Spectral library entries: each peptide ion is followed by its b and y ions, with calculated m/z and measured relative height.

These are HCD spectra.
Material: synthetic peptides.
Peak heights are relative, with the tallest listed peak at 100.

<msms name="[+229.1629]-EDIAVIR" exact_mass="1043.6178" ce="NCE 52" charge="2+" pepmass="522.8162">
<moz>175.119 288.203 359.213 387.271 458.309 474.240 571.393 587.324 658.361 686.420 757.429</moz>
<int>60 7 12 3 5 100 14 36 26 2 2</int>
<ion>"y1" "y2" "b1" "y3" "y4" "b2" "y5" "b3" "b4" "y6" "b5"</ion>
</msms>

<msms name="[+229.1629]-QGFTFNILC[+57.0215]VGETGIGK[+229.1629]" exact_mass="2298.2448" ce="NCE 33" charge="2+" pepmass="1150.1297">
<moz>358.229 376.276 415.250 433.297 546.381 562.319 603.403 663.366 704.450 810.435 833.493 890.514 924.478 989.583 1037.562 1150.646 1262.698 1310.677 1409.745 1489.825</moz>
<int>6 4 2 8 1 4 4 4 5 2 1 9 6 3 6 100 4 1 2 1</int>
<ion>"b1" "y1" "b2" "y2" "y3" "b3" "y4" "b4" "y5" "b5" "y6" "y7" "b6" "y8" "b7" "b8" "y10" "b9" "b10" "y12"</ion>
</msms>

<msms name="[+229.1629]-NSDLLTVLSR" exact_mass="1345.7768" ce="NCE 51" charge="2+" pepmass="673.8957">
<moz>175.119 262.151 344.213 375.235 431.245 546.272 575.351 659.356 688.435 772.440 801.519 873.488</moz>
<int>35 7 12 4 7 100 3 36 2 13 4 3</int>
<ion>"y1" "y2" "b1" "y3" "b2" "b3" "y5" "b4" "y6" "b5" "y7" "b6"</ion>
</msms>

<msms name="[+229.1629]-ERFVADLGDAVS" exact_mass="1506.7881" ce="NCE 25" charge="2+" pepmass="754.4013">
<moz>205.118 276.155 359.213 474.261 515.314 530.803 559.314 561.288 616.827 652.346 701.880 761.451 832.488 947.515 1060.599 1117.620 1232.647 1303.684</moz>
<int>7 1 2 52 2 5 2 5 89 93 100 2 2 7 2 1 5 6</int>
<ion>"y2" "y3" "b1" "b6++" "b2" "b7++" "b8++" "y6" "b9++" "b10++" "b11++" "b4" "b5" "b6" "b7" "b8" "b9" "b10"</ion>
</msms>

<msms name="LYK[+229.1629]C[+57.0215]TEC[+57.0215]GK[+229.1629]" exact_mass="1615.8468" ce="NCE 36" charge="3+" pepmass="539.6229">
<moz>277.155 297.168 317.710 376.276 433.297 512.770 593.328 634.413 670.857 722.370 752.389 794.443 823.418 895.491 983.449 1024.533</moz>
<int>10 12 7 22 70 2 100 29 45 50 11 5 18 4 7 3</int>
<ion>"b2" "y3++" "b3++" "y1" "y2" "b6++" "y3" "b3" "y7++" "y4" "y8++" "b4" "y5" "b5" "y6" "b6"</ion>
</msms>

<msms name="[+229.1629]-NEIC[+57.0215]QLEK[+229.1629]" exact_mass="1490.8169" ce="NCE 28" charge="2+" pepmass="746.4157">
<moz>344.213 376.276 473.256 505.318 586.340 618.402 874.429 906.492 987.513 1019.576 1116.556 1148.618</moz>
<int>44 91 100 49 69 30 34 51 27 30 26 16</int>
<ion>"b1" "y1" "b2" "y2" "b3" "y3" "b5" "y5" "b6" "y6" "b7" "y7"</ion>
</msms>

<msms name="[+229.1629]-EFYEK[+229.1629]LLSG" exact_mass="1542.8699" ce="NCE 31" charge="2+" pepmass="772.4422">
<moz>359.213 506.281 578.326 634.868 669.345 691.410 734.926 746.497 798.387 875.540 1038.603 1185.672</moz>
<int>33 15 40 79 10 100 41 18 19 14 16 27</int>
<ion>"b1" "b2" "b5++" "b6++" "b3" "b7++" "b8++" "y5" "b4" "y6" "y7" "y8"</ion>
</msms>